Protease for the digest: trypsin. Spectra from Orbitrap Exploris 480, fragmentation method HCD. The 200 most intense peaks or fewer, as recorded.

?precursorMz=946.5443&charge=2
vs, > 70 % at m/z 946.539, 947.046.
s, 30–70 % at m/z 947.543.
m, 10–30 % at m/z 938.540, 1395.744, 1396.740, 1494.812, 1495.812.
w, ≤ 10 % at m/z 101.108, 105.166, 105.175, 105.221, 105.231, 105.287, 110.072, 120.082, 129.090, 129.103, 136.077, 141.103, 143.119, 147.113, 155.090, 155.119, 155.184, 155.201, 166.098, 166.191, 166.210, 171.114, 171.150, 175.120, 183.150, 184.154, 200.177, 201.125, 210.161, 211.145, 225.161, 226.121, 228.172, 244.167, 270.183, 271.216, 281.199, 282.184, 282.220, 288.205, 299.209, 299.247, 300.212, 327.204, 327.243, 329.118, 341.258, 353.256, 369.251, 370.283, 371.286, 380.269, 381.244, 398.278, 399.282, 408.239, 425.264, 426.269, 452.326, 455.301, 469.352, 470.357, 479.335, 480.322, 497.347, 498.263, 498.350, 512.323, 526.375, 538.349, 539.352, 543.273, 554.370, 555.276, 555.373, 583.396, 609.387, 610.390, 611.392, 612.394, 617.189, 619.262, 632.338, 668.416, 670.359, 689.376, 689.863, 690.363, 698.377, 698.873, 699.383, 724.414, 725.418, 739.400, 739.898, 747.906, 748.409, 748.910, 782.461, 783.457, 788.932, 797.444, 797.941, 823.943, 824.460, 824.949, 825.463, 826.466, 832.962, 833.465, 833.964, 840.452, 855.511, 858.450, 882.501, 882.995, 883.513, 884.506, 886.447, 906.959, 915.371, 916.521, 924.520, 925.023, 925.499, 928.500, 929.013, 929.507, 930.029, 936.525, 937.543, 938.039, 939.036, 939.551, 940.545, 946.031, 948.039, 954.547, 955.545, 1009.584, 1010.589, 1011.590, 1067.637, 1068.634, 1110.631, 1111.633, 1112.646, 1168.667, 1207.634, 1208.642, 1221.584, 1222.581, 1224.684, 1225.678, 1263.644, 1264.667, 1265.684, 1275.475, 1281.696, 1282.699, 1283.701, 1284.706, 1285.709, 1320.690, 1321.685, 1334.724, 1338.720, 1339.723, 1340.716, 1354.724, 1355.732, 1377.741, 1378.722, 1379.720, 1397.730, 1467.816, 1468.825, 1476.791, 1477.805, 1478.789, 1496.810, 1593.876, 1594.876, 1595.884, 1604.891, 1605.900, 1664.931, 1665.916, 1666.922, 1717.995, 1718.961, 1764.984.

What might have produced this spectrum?
KVAVVGGGNTALTDALHLR (confidence 0.99)

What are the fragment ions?
101.108 -> a1, 110.072 -> imm. H, 143.119 -> internal-VA-CO, 171.114 -> internal-VA, 175.120 -> y1, 200.177 -> a2, 210.161 -> b2-H2O, 211.145 -> b2-NH3, 228.172 -> b2, 270.183 -> internal-VAV, 271.216 -> a3, 281.199 -> b3-H2O, 282.184 -> b3-NH3, 288.205 -> y2, 299.209 -> b3, 300.212 -> b3 13C, 327.204 -> internal-AVVG, 369.251 -> internal-VAVV, 370.283 -> a4, 371.286 -> a4 13C, 380.269 -> b4-H2O, 398.278 -> b4, 399.282 -> b4 13C, 408.239 -> y3-NH3, 425.264 -> y3, 426.269 -> y3 13C, 469.352 -> a5, 470.357 -> a5 13C, 479.335 -> b5-H2O, 480.322 -> b5-NH3, 497.347 -> b5, 498.350 -> b5 13C, 526.375 -> a6, 538.349 -> y4, 539.352 -> y4 13C, 554.370 -> b6, 555.373 -> b6 13C, 609.387 -> y5, 610.390 -> y5 13C, 611.392 -> y5 13C2, 612.394 -> y5 13C3, 668.416 -> b8, 689.376 -> y14-H2O 2+, 689.863 -> y14-NH3 2+, 690.363 -> y14-NH3 2+ 13C, 698.377 -> y14 2+, 698.873 -> y14 2+ 13C, 724.414 -> y6, 725.418 -> y6 13C, 739.400 -> y15-NH3 2+, 739.898 -> y15-NH3 2+ 13C, 747.906 -> y15 2+, 748.409 -> y15 2+ 13C, 748.910 -> y15 2+ 13C2, 782.461 -> b9, 788.932 -> y16-NH3 2+, 797.444 -> y16 2+, 797.941 -> y16 2+ 13C, 825.463 -> y7, 826.466 -> y7 13C, 832.962 -> y17 2+, 833.465 -> y17 2+ 13C, 833.964 -> y17 2+ 13C2, 855.511 -> a10, 882.501 -> y18 2+, 882.995 -> y18 2+ 13C, 883.513 -> b10, 936.525 -> b11-H2O, 937.543 -> precursor-H2O 2+, 938.039 -> precursor-NH3 2+, 938.540 -> y8, 939.551 -> y8 13C, 946.539 -> precursor 2+, 947.046 -> precursor 2+ 13C, 947.543 -> precursor 2+ 13C2, 948.039 -> precursor 2+ 13C3, 954.547 -> b11, 955.545 -> b11 13C, 1009.584 -> y9, 1010.589 -> y9 13C, 1011.590 -> y9 13C2, 1067.637 -> b12, 1068.634 -> b12 13C, 1110.631 -> y10, 1111.633 -> y10 13C, 1112.646 -> y10 13C2, 1168.667 -> b13, 1224.684 -> y11, 1225.678 -> y11 13C, 1264.667 -> y12-NH3, 1281.696 -> y12, 1282.699 -> y12 13C, 1283.701 -> b14, 1284.706 -> b14 13C, 1285.709 -> b14 13C2, 1321.685 -> y13-NH3, 1338.720 -> y13, 1339.723 -> y13 13C, 1340.716 -> y13 13C2, 1377.741 -> y14-H2O, 1378.722 -> y14-NH3, 1379.720 -> y14-NH3 13C, 1395.744 -> y14, 1396.740 -> y14 13C, 1467.816 -> b16, 1468.825 -> b16 13C, 1476.791 -> y15-H2O, 1494.812 -> y15, 1495.812 -> y15 13C, 1496.810 -> y15 13C2, 1593.876 -> y16, 1594.876 -> y16 13C, 1595.884 -> y16 13C2, 1604.891 -> b17, 1605.900 -> b17 13C, 1664.931 -> y17

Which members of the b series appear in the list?
b2, b3, b4, b5, b6, b8, b9, b10, b11, b12, b13, b14, b16 and b17.

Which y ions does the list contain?
y1, y2, y3, y4, y5, y6, y7, y8, y9, y10, y11, y12, y13, y14, y15, y16, y17 and y18.

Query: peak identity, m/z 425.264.
That peak, m/z 425.264, is y3: the last 3 residues (HLR), charge 1+.

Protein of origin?
AhpF family protein/thioredoxin reductase (DVU_0283, Q72FD1, Nitratidesulfovibrio vulgaris), residues 494 to 512.